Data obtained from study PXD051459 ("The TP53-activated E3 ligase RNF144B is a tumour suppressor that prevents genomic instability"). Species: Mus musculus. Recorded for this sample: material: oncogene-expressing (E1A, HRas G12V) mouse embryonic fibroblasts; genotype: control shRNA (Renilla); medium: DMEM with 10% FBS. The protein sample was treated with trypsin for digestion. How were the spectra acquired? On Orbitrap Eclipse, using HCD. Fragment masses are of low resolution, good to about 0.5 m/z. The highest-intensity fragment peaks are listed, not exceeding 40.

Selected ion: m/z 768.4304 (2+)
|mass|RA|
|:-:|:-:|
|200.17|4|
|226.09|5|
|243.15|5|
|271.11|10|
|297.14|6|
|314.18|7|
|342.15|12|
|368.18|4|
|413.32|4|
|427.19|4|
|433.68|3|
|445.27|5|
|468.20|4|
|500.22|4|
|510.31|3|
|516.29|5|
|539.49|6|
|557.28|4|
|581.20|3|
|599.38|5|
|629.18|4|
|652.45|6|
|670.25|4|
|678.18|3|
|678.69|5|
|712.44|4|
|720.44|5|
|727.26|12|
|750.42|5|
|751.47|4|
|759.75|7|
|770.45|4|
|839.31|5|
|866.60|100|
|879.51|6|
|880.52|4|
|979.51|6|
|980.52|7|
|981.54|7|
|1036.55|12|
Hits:
1) AAAGAASGLPGPVAQGLK: 99%
PTMs: none | Theoretical neutral mass: 1534.8467 Da | Share of listed intensity explained: 61% | Bonds covered: 9 of 17 | Organism: Mus musculus | Order not shown by the fragments: A1-G4, P10-G11, P12-V13, Q15-K18
Assignments: y4 = 445.27, y5 = 516.29, y7 = 712.44, y9 = 866.60, y9^2+ = 433.68, y10 = 979.51, y11 = 1036.55, b4 = 271.11, b5 = 342.15, b6 = 413.32, b7 = 500.22, b8 = 557.28, b9 = 670.25, y4-H2O = 427.19, b9-H2O = 652.45, a5 = 314.18